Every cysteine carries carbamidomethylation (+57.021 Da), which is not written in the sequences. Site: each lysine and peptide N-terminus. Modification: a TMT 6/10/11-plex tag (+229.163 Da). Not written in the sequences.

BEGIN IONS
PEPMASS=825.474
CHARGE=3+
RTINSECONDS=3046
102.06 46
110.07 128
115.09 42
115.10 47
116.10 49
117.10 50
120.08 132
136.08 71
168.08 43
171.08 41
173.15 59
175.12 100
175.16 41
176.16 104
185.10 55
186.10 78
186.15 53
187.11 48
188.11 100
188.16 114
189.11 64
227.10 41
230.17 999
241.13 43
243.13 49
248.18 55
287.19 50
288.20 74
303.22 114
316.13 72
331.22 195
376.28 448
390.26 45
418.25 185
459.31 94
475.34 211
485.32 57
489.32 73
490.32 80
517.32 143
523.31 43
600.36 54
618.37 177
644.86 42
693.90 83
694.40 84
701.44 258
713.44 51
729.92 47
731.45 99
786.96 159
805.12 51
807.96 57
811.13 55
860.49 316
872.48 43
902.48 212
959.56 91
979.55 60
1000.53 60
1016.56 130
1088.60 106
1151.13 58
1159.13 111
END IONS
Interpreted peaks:
376.28,y1 +K
475.34,y2 +V
701.44,y4 +PE
1016.56,y6 +PW[+31.9898]
693.90,y9^2+ +LTR
807.96,y11^2+ +VE
872.48,y12^2+ +E
979.55,y14^2+ +TL
331.22,b1 +T
418.25,b2 +S
517.32,b3 +V
618.37,b4 +T
731.45,b5 +L
860.49,b6 +E
959.56,b7 +V
1088.60,b8 +E
729.92,b11^2+ +LTR
1000.53,b15^2+
902.48,y5-17
600.36,b4-18
713.44,b5-18
303.22,a1
390.26,a2
489.32,a3
187.11,SV internal
227.10,PE internal
243.13,LE internal
316.13,PW[+31.9898] internal
102.06,E immonium
230.17,tag ion
694.40,y9^2+ 13C
Possible peptides:
- TSVTLEVELTRPW[+31.9898]PEVK: highly likely, 90%
Modified residues: dioxidation on W13
Theoretical neutral mass: 2473.3834 Da
Intensity explained: 66%
Backbone bonds with an ion: 12 of 16
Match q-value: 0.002
Source protein: Obscurin (Obscn, A2AAJ9)
Residues: 2436-2452
Taxon: Mus musculus
Neutral mass: 2473.400 Da
Order taken from the database: L9-R11, P12-W13, P14-E15

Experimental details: The sample derives from Mus musculus. Recorded for this sample: strain: C57BL/6 background; material: tibialis anterior muscle; health: mixed: healthy and Duchenne muscular dystrophy models; multiplexed genotypes: wild type, mdx, mdx52 (3 mice each); fraction: IEF fraction 68. The protease here was trypsin. Instrument: Q Exactive, HCD.